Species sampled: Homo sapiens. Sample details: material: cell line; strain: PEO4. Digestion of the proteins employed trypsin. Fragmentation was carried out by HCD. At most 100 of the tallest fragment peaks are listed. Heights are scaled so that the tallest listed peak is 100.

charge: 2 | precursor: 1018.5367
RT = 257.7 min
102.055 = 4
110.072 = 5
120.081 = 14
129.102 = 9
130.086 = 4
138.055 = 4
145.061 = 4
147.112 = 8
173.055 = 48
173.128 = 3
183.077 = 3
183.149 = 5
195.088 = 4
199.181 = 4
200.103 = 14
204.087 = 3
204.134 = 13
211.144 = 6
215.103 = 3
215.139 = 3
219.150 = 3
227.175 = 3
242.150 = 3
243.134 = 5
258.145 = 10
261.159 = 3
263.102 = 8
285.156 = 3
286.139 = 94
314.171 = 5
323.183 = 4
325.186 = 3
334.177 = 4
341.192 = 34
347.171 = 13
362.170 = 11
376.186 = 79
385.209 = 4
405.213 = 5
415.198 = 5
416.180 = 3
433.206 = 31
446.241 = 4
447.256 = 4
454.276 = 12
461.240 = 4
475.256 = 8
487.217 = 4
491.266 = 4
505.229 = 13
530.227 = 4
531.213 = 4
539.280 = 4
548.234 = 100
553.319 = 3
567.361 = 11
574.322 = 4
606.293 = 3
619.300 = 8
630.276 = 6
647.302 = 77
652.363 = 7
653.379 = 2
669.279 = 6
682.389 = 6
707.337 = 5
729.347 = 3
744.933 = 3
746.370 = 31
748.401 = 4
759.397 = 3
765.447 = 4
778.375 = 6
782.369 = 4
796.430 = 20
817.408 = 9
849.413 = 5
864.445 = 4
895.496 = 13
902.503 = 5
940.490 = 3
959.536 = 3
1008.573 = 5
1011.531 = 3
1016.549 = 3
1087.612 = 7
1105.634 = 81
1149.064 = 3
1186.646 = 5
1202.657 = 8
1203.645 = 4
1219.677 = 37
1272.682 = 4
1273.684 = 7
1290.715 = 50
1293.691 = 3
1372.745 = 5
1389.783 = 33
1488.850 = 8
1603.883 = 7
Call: [+43.0058]-ELFDVVANPLVNDLIHGK
Match confidence: good, 90%
Next best: none in contention
Chemical formula: C92H146N24O28
Theoretical neutral mass: 2035.0738 Da
Mass error: -7.4 ppm
Matched intensity: 83%
Bonds covered: 17 of 17
Protein: Kinesin-like protein KIF23 (KIF23, Q02241)
Residues: 87-104
Protein's organism: Homo sapiens
Measured neutral mass: 2035.059 Da
Order not fixed by the main ion series: none
Ions assigned: {"b4": 548.234, "b2": 286.139, "y10": 1105.634, "int LFD": 376.186, "b5": 647.302, "y12": 1290.715, "b1": 173.055, "y11": 1219.677, "y3": 341.192, "y13": 1389.783, "b3": 433.206, "b6": 746.370, "y7": 796.430, "imm(F)": 120.081, "y2": 204.134, "y8": 895.496, "y4": 454.276, "int FDV": 362.170, "y5": 567.361, "a2": 258.145, "b7": 817.408, "y1-H2O": 129.102, "y11-NH3": 1202.657, "int LFDV": 475.256, "int FD": 263.102, "y14": 1488.850, "y1": 147.112, "int PLVNDL": 652.363, "y15": 1603.883, "y12-NH3": 1273.684, "y6": 682.389, "int PL": 211.144, "y13-NH3": 1372.745, "y9": 1008.573, "int DVV": 314.171, "int PL-CO": 183.149, "b3-H2O": 415.198, "imm(H)": 110.072, "a3": 405.213, "b4-H2O": 530.227, "y1-NH3": 130.086, "int LI-CO": 199.181, "int HG": 195.088, "int DVVA": 385.209, "a1": 145.061, "y3-H2O": 323.183, "imm(E)": 102.055, "int PLVND": 539.280, "int FDVV": 461.240, "y10++": 553.319, "int LI": 227.175, "int LF": 261.159, "y14++": 744.933, "int DV": 215.103, "int VAN": 285.156, "int NPL": 325.186}